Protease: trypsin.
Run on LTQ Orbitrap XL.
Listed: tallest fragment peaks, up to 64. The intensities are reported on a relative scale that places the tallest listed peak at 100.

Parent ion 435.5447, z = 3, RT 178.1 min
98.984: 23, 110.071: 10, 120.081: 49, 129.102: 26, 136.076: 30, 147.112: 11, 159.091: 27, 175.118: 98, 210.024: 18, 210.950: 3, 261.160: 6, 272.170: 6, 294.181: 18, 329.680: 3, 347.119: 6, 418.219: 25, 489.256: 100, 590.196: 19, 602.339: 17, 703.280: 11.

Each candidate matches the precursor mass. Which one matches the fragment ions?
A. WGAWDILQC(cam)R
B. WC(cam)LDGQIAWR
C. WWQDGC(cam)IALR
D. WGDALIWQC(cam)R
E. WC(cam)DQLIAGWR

Best fit: E

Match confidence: 0.99
Assigned peaks:
| m/z | ion |
|---|---|
| 489.256 | y4 |
| 175.118 | y1 |
| 159.091 | imm W |
| 418.219 | y3 |
| 590.196 | b4 |
| 602.339 | y5 |
| 703.280 | b5 |
| 347.119 | b2 |